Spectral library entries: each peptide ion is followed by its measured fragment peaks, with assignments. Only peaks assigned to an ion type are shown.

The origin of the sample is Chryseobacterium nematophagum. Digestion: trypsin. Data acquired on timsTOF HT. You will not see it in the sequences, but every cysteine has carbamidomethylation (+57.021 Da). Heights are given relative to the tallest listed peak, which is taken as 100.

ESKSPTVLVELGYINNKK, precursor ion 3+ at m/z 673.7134
```
(414.200 11) "b4-H2O"
(432.211 16) "b4"
(486.264 13) "y4-NH3"
(503.292 61) "y4"
(583.321 13) "b11-H2O++"
(612.303 20) "b6-H2O"
(616.373 36) "y5"
(630.321 13) "b6"
(693.356 11) "b13-H2O++"
(711.365 52) "b7-H2O"
(729.383 30) "b7"
(762.410 16) "y6-NH3"
(779.439 34) "y6"
(824.451 22) "b8-H2O"
(836.463 100) "y7"
(842.456 26) "b8"
(923.515 11) "b9-H2O"
(949.546 90) "y8"
(1060.572 14) "y9-H2O"
(1078.589 50) "y9"
(1177.658 32) "y10"
```
Probability: 0.99

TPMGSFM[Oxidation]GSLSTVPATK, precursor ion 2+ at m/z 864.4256
```
(248.160 7) "y2"
(312.141 7) "b3-H2O"
(416.250 100) "y4"
(474.201 6) "b5"
(515.315 5) "y5"
(593.273 7) "a6"
(603.259 16) "b6-H2O"
(616.364 6) "y6"
(621.275 11) "b6"
(703.403 11) "y7"
(768.306 23) "b7"
(813.896 22) "y16++"
(814.396 37) "y16++ isotope"
(816.479 9) "y8"
(832.421 28) "prec-CH4SO++"
(855.430 16) "prec-H2O++"
(894.343 6) "b9-H2O"
(960.539 21) "y10"
(1025.452 5) "b10"
(1043.568 6) "y11-CH4SO"
(1254.638 10) "y12"
(1294.578 6) "b13-H2O"
(1312.591 33) "b13"
(1334.691 5) "y14-CH4SO"
(1398.708 12) "y14"
(1529.738 45) "y15"
```
Probability: 0.99

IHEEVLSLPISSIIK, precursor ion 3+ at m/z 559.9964
```
(380.195 2) "b3"
(395.707 4) "b7-H2O++"
(470.300 4) "y9-H2O++"
(498.295 6) "int. PISSI"
(509.234 9) "b4"
(547.346 11) "y5"
(580.306 6) "a5"
(608.306 15) "b5"
(660.426 10) "y6"
(721.386 14) "b6"
(757.482 100) "y7"
(790.414 22) "b7-H2O"
(808.419 19) "b7"
(870.571 4) "y8"
(903.496 12) "b8-H2O"
(921.497 8) "b8"
(957.598 2) "y9"
```
Probability: 0.99